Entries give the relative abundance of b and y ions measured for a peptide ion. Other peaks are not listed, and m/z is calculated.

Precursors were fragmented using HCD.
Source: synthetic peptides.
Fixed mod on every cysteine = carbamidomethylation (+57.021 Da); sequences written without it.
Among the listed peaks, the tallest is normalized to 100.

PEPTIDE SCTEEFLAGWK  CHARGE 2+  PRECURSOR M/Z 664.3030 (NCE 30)
147.113 14 y1
248.070 48 b2
333.192 8 y2
349.118 8 b3
390.214 25 y3
461.251 28 y4
478.160 2 b4
574.335 18 y5
620.787 7 y10(2+)
721.403 30 y6
850.446 40 y7
979.488 45 y8
1080.536 100 y9

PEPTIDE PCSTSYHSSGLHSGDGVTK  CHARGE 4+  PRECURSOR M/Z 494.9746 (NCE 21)
147.113 24 y1
417.166 53 b7(2+)
427.878 26 y13(3+)
438.856 100 b12(3+)
485.751 46 y10(2+)
529.267 17 y11(2+)
572.783 68 y12(2+)
573.936 92 y17(3+)
576.299 22 y6
577.246 12 b17(3+)
610.929 16 b18(3+)
627.279 90 y18(3+)
641.313 23 y13(2+)
663.331 49 y7

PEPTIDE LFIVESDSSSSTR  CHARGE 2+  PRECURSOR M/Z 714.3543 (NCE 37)
175.119 15 y1
261.160 100 b2
276.167 3 y2
363.199 6 y3
374.244 13 b3
450.231 4 y4
537.263 6 y5
624.295 42 y6
739.322 11 y7
826.354 42 y8
955.396 57 y9
1054.465 58 y10
1167.549 26 y11

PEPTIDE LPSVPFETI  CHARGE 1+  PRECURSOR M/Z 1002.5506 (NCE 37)
132.102 25 y1
211.144 68 b2
233.150 37 y2
298.176 100 b3
362.192 6 y3
397.245 16 b4
509.261 4 y4
606.313 30 y5
705.382 3 y6

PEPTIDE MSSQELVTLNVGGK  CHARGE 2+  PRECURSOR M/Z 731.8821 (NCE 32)
147.113 20 y1
204.134 10 y2
219.080 28 b2
261.156 73 y3
306.112 4 b3
360.224 26 y4
434.170 10 b4
474.267 37 y5
563.213 18 b5
587.351 33 y6
676.297 6 b6
688.399 100 y7
787.467 94 y8
900.551 64 y9
1029.594 48 y10
1157.652 5 y11
1202.609 29 b11
1244.684 7 y12
1331.717 7 y13

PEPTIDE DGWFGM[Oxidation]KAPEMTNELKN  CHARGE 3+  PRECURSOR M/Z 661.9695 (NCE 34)
133.061 75 y1
173.056 13 b2
261.156 92 y2
309.166 4 y5(2+)
359.135 100 b3
374.240 28 y3
419.681 5 b7(2+)
455.200 6 b8(2+)
503.282 14 y4
506.203 10 b4
538.258 21 y9(2+)
563.225 4 b5
568.247 3 b10(2+)
573.777 4 y10(2+)
617.325 19 y5
637.824 8 y11(2+)
710.260 8 b6
711.342 5 y12(2+)
718.373 30 y6
739.853 11 y13(2+)
813.387 24 y14(2+)
838.355 6 b7
849.413 27 y7
909.392 28 b8
978.456 8 y8
1075.509 57 y9
1146.546 12 y10

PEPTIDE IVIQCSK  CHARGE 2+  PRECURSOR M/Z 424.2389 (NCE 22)
147.113 1 y1
213.160 33 b2
234.145 1 y2
318.163 8 y5(2+)
326.244 2 b3
367.697 2 y6(2+)
394.175 5 y3
454.302 1 b4
522.234 11 y4
635.318 100 y5
734.387 19 y6

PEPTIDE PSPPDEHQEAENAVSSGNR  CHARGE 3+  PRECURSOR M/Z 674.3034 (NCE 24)
175.119 3 y1
185.092 33 b2
346.183 4 y3
380.667 2 b7(2+)
402.702 3 y8(2+)
433.215 7 y4
444.696 3 b8(2+)
494.225 6 b5
509.217 6 b9(2+)
520.247 40 y5
544.736 5 b10(2+)
609.257 11 b11(2+)
619.316 25 y6
631.292 6 y12(2+)
666.279 13 b12(2+)
690.353 9 y7
701.797 26 b13(2+)
751.331 8 b14(2+)
760.326 3 b7
764.343 12 y14(2+)
794.847 4 b15(2+)
804.396 11 y8
870.383 19 y16(2+)
918.909 100 y17(2+)
933.438 6 y9
962.425 22 y18(2+)
1004.476 6 y10
1133.518 3 y11

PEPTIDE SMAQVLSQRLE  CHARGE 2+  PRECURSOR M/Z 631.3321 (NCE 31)
148.060 3 y1
219.080 50 b2
261.145 5 y2
290.117 17 b3
316.672 1 y5(2+)
373.214 1 y6(2+)
417.246 12 y3
418.175 19 b4
422.748 1 y7(2+)
486.777 1 y8(2+)
517.244 11 b5
545.304 13 y4
630.328 2 b6
632.336 69 y5
717.360 1 b7
745.420 100 y6
844.489 60 y7
972.547 20 y8
1001.520 3 b9
1043.584 26 y9
1114.604 1 b10